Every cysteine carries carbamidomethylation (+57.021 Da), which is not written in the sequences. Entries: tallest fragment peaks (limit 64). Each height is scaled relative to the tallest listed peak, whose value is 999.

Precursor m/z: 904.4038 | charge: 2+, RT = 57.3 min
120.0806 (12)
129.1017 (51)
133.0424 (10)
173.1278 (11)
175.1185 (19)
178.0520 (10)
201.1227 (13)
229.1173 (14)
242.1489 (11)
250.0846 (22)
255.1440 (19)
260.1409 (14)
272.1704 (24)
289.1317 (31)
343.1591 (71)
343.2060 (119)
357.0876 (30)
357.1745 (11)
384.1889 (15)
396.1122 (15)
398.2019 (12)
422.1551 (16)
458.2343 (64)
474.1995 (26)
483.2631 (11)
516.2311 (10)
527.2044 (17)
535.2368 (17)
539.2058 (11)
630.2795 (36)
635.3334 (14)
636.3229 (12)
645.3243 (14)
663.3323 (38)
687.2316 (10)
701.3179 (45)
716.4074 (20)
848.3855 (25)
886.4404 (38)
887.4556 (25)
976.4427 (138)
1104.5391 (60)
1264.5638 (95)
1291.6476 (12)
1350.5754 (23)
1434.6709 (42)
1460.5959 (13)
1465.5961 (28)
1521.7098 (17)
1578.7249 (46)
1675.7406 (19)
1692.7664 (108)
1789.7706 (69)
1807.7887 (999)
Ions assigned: 175.1185 [y1+], 272.1704 [y2+], 343.2060 [y3+], 458.2343 [y4+], 630.2795 [y6+], 701.3179 [y7+], 848.3855 [y8+], 976.4427 [y10+], 1104.5391 [y11+], 1264.5638 [y12+], 1434.6709 [y14+], 1521.7098 [y15+], 1578.7249 [y16+], 1692.7664 [y17+], 1350.5754 [b14+], 1465.5961 [b15+], 255.1440 [y2-NH3+], 1675.7406 [y17-NH3+], 527.2044 [b6-NH3+], 687.2316 [b7-NH3+], 1807.7887 [prec+], 120.0806 [immonium F], 133.0424 [immonium C(cam)]
Matches:
* DNGSGLCKAGFAGDDAPR - confident, 99%
Formula: C73H114N24O28S
Calculated monoisotopic mass: 1806.7955 Da
Bonds covered: 14 of 17

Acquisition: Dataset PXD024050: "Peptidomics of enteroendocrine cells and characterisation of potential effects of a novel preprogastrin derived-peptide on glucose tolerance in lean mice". The sample was obtained from Mus musculus. The peptides were measured without protease digestion. Instrument used: Q Exactive.